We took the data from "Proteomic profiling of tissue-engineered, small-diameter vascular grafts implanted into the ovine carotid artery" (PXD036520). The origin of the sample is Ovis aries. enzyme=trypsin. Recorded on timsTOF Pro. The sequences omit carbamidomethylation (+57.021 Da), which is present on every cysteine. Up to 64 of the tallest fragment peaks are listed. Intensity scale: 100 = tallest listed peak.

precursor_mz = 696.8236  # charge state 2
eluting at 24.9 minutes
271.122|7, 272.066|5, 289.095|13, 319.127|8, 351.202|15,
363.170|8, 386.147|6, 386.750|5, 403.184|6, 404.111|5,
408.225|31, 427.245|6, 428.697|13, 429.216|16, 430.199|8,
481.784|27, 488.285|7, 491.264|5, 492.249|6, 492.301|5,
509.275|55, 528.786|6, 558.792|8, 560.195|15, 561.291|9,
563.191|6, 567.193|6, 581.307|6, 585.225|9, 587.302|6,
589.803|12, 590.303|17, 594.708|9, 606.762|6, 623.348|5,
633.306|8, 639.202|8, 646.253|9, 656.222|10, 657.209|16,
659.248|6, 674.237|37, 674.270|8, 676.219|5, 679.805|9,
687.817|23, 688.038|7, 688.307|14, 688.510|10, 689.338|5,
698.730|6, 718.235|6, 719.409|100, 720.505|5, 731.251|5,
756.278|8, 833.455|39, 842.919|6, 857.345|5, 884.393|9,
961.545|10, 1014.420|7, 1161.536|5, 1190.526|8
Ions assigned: -
Proposed peptide: not identified
Neutral mass: 1391.633 Da